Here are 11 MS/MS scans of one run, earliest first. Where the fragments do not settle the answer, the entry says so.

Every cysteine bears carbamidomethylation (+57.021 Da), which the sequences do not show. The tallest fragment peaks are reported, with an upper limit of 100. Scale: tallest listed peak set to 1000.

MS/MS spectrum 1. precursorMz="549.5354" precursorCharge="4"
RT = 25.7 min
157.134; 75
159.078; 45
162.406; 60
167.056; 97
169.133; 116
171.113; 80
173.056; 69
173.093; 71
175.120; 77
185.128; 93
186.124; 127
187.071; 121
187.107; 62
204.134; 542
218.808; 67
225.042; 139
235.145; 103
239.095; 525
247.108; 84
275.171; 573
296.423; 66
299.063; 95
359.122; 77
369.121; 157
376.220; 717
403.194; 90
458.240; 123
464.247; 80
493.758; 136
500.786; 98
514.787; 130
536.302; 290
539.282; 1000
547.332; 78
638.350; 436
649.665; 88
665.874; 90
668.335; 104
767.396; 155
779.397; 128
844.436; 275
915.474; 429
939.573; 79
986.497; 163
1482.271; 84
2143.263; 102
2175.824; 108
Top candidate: IMRKEADAIAVDGGEVYTAGK isolated at M+1 (good)
Modified residues: none; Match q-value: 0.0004; Stretches of unproven order: I1-D7, A10-G14, G20-K21
Labelled peaks:
204.134 → y2+
275.171 → y3+
376.220 → y4+
539.282 → y5+
638.350 → y6+
767.396 → y7+
844.436 → b7+
915.474 → b8+
458.240 → b8++
514.787 → b9++
186.124 → y2-H2O+
187.107 → y2-NH3+
157.134 → AI-CO internal
159.078 → AD-CO internal
171.113 → AV internal
173.056 → DG internal
173.093 → TA internal
185.128 → AI internal
187.071 → AD internal
359.122 → DGGE internal

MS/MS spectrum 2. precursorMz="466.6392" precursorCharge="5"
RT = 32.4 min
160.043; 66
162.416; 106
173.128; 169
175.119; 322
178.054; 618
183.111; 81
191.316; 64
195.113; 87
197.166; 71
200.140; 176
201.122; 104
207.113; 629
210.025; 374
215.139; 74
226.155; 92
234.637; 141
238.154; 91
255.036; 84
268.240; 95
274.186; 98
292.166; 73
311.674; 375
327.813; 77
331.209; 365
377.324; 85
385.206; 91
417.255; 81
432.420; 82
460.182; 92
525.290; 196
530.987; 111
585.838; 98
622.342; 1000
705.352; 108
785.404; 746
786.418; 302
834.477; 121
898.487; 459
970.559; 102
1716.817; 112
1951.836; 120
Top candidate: MKVELCSFSGYKIYPGHGVR isolated at M+1 (good)
Modified residues: only the fixed ones; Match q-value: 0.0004; Stretches of unproven order: M1-K12
Labelled peaks:
175.119 → y1+
274.186 → y2+
331.209 → y3+
234.637 → y4++
525.290 → y5+
622.342 → y6+
311.674 → y6++
785.404 → y7+
898.487 → y8+
292.166 → b5-H2O++

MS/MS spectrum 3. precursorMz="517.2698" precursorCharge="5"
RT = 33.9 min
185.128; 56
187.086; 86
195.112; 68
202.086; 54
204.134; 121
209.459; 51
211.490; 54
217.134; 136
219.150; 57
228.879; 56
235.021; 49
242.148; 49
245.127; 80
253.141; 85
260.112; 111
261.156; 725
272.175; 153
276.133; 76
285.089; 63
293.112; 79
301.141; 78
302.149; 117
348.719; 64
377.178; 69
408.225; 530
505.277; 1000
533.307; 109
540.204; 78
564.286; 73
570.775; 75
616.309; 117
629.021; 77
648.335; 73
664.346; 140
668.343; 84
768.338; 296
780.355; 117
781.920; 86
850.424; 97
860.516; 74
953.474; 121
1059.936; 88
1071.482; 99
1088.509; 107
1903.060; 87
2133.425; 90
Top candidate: IWDTTQKEHLLKYEYQPFGGK isolated at M+1 (good)
Modified residues: none; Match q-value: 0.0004; Stretches of unproven order: I1-K12, Y13-Q16, G20-K21
Labelled peaks:
204.134 → y2+
261.156 → y3+
408.225 → y4+
505.277 → y5+
253.141 → y5++
1088.509 → y9+
616.309 → y6-NH3+
1071.482 → y9-NH3+
272.175 → a2+
217.134 → PF-CO internal
245.127 → PF internal
293.112 → YE internal
302.149 → PFG internal

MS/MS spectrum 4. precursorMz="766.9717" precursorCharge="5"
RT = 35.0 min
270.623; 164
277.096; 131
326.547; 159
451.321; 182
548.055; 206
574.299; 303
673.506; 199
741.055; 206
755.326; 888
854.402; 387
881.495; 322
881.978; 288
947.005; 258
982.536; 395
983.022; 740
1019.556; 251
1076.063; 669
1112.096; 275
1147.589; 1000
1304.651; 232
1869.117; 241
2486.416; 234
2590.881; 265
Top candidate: SRCFGFVTYSSGEEADAAMAARPHVVDGTNVELKR isolated at M+3 (tentative)
Labelled peaks:
881.495 → y16++
947.005 → y17++
982.536 → y18++
741.055 → y21+++
755.326 → b6+
854.402 → b7+

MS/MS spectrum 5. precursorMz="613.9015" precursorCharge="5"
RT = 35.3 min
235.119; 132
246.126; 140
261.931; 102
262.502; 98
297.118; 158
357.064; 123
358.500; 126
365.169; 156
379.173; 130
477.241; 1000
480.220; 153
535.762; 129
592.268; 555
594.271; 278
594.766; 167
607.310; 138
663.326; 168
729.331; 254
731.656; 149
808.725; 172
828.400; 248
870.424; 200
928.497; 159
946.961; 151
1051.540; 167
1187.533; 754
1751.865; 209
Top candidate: VTQGQEPPHLMSLFQGKPMMVHN[Deamidated]GGTSR (tentative)
Labelled peaks:
477.241 → y5+
592.268 → y6+
729.331 → y7+
365.169 → y7++
828.400 → y8+
480.220 → y9++
1187.533 → y11+
594.271 → y11++
535.762 → b10-NH3++
235.119 → PH internal
663.326 → PPHLMS internal

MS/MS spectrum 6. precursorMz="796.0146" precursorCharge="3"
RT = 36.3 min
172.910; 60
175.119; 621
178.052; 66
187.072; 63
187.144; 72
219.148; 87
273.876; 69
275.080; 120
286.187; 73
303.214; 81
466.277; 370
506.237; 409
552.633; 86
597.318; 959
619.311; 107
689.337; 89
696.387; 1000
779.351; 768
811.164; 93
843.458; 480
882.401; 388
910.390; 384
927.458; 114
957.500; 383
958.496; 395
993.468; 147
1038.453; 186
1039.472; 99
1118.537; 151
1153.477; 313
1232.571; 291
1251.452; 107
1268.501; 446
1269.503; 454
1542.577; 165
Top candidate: DAYRLCMQDDCNFVMYKR isolated at M+1 (firm)
Modified residues: only the fixed ones; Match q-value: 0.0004; Stretches of unproven order: D1-A2, Y3-R4, L5-C6
Labelled peaks:
175.119 → y1+
303.214 → y2+
466.277 → y3+
597.318 → y4+
696.387 → y5+
843.458 → y6+
957.500 → y7+
187.072 → b2+
506.237 → b4+
779.351 → b6+
910.390 → b7+
1038.453 → b8+
1153.477 → b9+
1268.501 → b10+
1542.577 → b12+
286.187 → y2-NH3+
882.401 → a7+
275.080 → CN internal
958.496 → y7+ isotope
1269.503 → b10+ isotope

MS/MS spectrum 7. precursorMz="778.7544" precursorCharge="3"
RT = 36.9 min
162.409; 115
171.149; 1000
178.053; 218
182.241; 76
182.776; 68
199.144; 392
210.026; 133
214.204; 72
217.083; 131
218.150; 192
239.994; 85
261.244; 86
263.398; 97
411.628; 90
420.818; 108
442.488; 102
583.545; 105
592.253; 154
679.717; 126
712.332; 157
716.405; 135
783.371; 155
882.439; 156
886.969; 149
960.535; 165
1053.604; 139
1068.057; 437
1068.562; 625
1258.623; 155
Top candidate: VVTDLALRTPGKEAVAMESFAK isolated at M+1 (tentative)
Labelled peaks:
218.150 → y2+
712.332 → y6+
783.371 → y7+
882.439 → y8+
1068.057 → y20++
199.144 → b2+
171.149 → a2+
217.083 → TD internal
1068.562 → y20++ isotope

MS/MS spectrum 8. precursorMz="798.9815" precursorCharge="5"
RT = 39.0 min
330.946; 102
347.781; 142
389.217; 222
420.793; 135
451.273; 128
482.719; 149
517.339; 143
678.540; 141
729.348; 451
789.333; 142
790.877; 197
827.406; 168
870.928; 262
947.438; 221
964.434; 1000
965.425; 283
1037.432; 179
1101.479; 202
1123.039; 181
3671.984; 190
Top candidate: AQATVVDPVEFGN[Deamidated]SWKVSSSCPSVSAVVHPCASNPYR (speculative); or AQATVVDPVEFGNSWKVSSSCPSVSAVVHPCASNPYR isolated at M+1 (speculative); or AQ[Deamidated]ATVVDPVEFGNSWKVSSSCPSVSAVVHPCASNPYR (speculative)
A deamidated peptide is hard to tell from a heavier isotope of the unmodified one.
Labelled peaks under the best match:
964.434 → y8+
482.719 → y8++
1101.479 → y9+
729.348 → y13++
870.928 → y16++

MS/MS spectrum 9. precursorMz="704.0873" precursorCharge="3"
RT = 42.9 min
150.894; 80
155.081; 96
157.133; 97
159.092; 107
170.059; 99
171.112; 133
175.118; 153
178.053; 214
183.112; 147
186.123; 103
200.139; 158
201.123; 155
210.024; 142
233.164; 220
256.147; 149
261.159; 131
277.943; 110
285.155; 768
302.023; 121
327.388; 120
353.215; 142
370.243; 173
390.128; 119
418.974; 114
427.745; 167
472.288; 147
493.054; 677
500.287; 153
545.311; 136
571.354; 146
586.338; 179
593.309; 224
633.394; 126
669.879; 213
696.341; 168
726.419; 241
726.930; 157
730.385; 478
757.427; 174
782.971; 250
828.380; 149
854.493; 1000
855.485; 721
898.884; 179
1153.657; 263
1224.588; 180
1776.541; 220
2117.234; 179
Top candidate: LGNIFIIGKGNKPWVSLPR isolated at M+1 (good)
Modified residues: none; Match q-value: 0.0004; Stretches of unproven order: L1-G2, I4-F5, G8-K9, G10-K12, S16-P18
Labelled peaks:
175.118 → y1+
472.288 → y4+
571.354 → y5+
757.427 → y6+
854.493 → y7+
427.745 → y7++
1153.657 → y10+
669.879 → y12++
726.419 → y13++
782.971 → y14++
171.112 → b2+
285.155 → b3+
545.311 → b5+
159.092 → imm W

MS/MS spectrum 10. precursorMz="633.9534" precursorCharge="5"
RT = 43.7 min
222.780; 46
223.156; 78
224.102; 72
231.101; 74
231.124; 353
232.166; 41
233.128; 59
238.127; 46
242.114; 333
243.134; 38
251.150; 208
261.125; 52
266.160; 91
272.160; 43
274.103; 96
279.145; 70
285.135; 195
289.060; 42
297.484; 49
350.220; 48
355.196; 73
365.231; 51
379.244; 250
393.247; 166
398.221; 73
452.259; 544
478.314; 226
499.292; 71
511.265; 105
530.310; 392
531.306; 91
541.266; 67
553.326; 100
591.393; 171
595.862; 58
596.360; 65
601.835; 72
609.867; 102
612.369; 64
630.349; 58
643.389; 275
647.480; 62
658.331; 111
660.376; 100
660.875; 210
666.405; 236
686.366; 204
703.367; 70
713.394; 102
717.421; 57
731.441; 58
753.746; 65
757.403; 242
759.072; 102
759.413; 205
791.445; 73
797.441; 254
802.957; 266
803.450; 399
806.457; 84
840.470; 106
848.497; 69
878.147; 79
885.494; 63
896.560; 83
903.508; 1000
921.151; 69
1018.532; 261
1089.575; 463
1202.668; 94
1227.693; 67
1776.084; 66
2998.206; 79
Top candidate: KHIVLEAGKEILTGDVGTTIADPYLHFVK isolated at M+1 (firm)
Modified residues: none; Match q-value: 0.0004; Stretches of unproven order: K1-H2, E6-G8, K9-E10, T13-D15, V16-T19, F27-K29
Labelled peaks:
393.247 → y3+
530.310 → y4+
643.389 → y5+
806.457 → y6+
903.508 → y7+
452.259 → y7++
1018.532 → y8+
1089.575 → y9+
1202.668 → y10+
601.835 → y10++
266.160 → b2+
379.244 → b3+
478.314 → b4+
591.393 → b5+
848.497 → b8+
553.326 → b10++
609.867 → b11++
666.405 → b12++
802.957 → b15++
630.349 → precursor-NH3^5
223.156 → HI-CO internal
233.128 → PY-CO internal
243.134 → LE internal
251.150 → HI internal
261.125 → PY internal
272.160 → LTG internal
274.103 → TGD internal
285.135 → HF internal
350.220 → HIV internal
398.221 → LHF internal
511.265 → PYLH internal
658.331 → PYLHF internal
757.403 → PYLHFV internal

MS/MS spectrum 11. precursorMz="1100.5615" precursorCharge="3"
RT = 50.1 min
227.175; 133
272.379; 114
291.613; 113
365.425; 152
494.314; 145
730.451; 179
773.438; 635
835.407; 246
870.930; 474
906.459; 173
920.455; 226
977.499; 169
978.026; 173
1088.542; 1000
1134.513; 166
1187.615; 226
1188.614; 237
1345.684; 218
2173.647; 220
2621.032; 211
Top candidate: IITVEDHYREGGLGEAVLSAVGEEPGIMVTR isolated at M+2 (good)
Modified residues: none; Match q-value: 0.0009; Stretches of unproven order: T3-E15, S19-A20, G22-E24, P25-R31
Labelled peaks:
773.438 → y7+
1088.542 → y10+
1187.615 → y11+
1345.684 → y13+
227.175 → b2+
835.407 → b15++
870.930 → b16++
920.455 → b17++
1188.614 → y11+ isotope

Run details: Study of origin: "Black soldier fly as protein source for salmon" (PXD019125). Sample species: Salmo salar. The study tested how diets with graded levels of black soldier fly larvae meal or paste, replacing part of the protein of a fishmeal and plant protein control diet, affect gut health, immune response and the skin mucus proteome of pre-smolt Atlantic salmon. Seven diets (two controls, three larvae meal levels, two larvae paste levels) were fed to triplicate tanks for seven weeks, and skin mucus from three fish per diet was analysed by label-free proteomics. Cleaved with trypsin. The instrument in this experiment was Q Exactive; ions were fragmented by HCD.